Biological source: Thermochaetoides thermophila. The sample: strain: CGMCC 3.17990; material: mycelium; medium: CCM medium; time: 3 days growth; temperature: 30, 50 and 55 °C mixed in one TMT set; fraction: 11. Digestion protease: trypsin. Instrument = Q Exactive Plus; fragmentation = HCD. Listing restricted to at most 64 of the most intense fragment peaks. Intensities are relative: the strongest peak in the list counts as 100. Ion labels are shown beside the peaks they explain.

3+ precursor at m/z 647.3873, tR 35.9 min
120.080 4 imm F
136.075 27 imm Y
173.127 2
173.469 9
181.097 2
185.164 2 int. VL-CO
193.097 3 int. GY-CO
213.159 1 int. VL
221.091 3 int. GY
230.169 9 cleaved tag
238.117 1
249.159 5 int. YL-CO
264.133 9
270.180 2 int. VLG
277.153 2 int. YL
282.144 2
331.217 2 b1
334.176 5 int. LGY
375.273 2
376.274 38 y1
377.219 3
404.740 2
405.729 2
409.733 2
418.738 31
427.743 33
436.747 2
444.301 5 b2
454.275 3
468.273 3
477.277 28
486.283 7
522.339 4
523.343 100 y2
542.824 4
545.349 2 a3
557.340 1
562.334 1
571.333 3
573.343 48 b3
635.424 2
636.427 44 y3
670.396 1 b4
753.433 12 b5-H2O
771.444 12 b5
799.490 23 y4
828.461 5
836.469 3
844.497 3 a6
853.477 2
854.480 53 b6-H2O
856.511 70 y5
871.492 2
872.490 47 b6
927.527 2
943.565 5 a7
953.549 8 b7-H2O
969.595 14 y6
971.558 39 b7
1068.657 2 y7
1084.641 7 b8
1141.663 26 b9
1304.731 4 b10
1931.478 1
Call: (+229.16)-TLEPTTVLGYLFK(+229.16) - 99%
Modified residues: a TMT 6/10/11-plex tag on the N-terminus and a TMT 6/10/11-plex tag on K13 | Chemical formula: C87[13C]8H152N16[15N]2O24 | Monoisotopic mass: 1939.1436 Da | Explained intensity: 78% | Bonds covered: 12 of 12 | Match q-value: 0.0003 | Protein match: arginine--tRNA ligase (CTHT_0039930, G0S8Q1) | Location: 576-588 | Protein's organism: Chaetomium thermophilum